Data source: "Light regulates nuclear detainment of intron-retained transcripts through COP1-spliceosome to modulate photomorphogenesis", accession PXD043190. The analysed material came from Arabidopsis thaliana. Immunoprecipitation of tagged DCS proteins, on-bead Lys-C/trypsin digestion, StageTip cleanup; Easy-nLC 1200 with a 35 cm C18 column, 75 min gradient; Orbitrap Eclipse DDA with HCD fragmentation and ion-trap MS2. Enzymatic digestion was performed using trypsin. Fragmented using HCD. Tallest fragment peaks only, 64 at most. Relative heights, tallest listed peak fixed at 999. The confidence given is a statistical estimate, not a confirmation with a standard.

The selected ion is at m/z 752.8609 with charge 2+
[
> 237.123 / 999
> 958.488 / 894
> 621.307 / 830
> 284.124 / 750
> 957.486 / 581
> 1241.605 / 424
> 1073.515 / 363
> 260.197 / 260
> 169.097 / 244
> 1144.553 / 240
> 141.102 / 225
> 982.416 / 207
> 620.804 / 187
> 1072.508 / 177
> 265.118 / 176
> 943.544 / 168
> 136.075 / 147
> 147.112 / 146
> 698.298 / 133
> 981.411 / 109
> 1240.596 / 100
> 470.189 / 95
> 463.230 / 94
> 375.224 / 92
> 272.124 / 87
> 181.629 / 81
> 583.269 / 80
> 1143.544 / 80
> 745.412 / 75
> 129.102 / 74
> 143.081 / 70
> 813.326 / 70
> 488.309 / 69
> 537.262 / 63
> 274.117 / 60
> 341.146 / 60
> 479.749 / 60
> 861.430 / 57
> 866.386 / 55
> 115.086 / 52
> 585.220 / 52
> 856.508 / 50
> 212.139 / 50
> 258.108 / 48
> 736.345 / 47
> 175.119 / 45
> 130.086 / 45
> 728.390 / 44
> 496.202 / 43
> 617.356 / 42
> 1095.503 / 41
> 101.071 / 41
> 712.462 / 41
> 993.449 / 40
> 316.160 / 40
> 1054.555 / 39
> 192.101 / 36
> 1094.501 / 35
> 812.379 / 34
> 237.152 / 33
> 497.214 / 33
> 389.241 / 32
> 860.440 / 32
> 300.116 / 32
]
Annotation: 147.112 (y1 +K) | 260.197 (y2 +L) | 375.224 (y3 +D) | 488.309 (y4 +I) | 617.356 (y5 +E) | 745.412 (y6 +Q) | 860.440 (y7 +D) | 957.486 (y8 +P) | 1072.508 (y9 +D) | 1143.544 (y10 +A) | 1240.596 (y11 +P) | 620.804 (y11++) | 265.118 (b2 +TY) | 129.102 (y1-H2O) | 130.086 (y1-NH3) | 728.390 (y6-NH3) | 237.123 (a2) | 284.124 (int(PAD)) | 341.146 (int(PDQ)) | 470.189 (int(PDQE)) | 496.202 (int(PADPD)) | 583.269 (int(PDQEI)) | 698.298 (int(PDQEID)) | 101.071 (Imm-Q) | 136.075 (Imm-Y)
Suggested sequence: TYPADPDQEIDLK, 0.99
Calculated monoisotopic mass: 1503.7093 Da; Backbone bonds with an ion: 11 of 12; Measured neutral mass: 1503.707 Da; Termini: one end was not made by the enzyme